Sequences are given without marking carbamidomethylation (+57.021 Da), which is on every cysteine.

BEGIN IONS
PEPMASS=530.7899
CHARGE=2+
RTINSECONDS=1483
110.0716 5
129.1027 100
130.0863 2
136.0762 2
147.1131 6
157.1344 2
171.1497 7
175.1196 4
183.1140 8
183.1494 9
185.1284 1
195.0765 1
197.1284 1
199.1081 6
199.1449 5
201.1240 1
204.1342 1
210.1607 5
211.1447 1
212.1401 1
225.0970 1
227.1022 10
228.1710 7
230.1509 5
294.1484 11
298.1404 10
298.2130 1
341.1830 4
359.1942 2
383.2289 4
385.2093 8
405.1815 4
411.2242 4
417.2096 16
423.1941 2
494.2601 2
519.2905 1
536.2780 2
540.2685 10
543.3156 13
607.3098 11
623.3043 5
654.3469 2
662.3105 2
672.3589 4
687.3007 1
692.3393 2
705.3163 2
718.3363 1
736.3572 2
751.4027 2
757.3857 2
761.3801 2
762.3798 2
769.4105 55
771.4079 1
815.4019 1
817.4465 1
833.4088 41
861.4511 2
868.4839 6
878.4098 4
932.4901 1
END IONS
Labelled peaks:
147.1131 → y1 +K
294.1484 → y2 +M[Oxidation]
423.1941 → y3 +E
536.2780 → y4 +L
607.3098 → y5 +A
736.3572 → y6 +E
833.4088 → y7 +P
417.2096 → y7++
932.4901 → y8 +V
228.1710 → b2 +KV
129.1027 → y1-H2O
130.0863 → y1-NH3
230.1509 → y2-CH4SO
359.1942 → y3-CH4SO
405.1815 → y3-H2O
543.3156 → y5-CH4SO
672.3589 → y6-CH4SO
718.3363 → y6-H2O
769.4105 → y7-CH4SO
815.4019 → y7-H2O
385.2093 → y7-CH4SO++
868.4839 → y8-CH4SO
210.1607 → b2-H2O
211.1447 → b2-NH3
298.1404 → int PEA
411.2242 → int PEAL
540.2685 → int PEALE
687.3007 → int PEALEM[Oxidation]
Interpretation: KVPEALEM[Oxidation]K - 0.99
Modified residues: oxidation on M8; Theoretical neutral mass: 1059.5634 Da; Precursor mass error: +1.7 ppm; Share of listed intensity explained: 76%; Neutral mass: 1059.565 Da

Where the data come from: The sample under study is from Homo sapiens. Enzymatic digestion was performed using trypsin. Fragmentation used: HCD.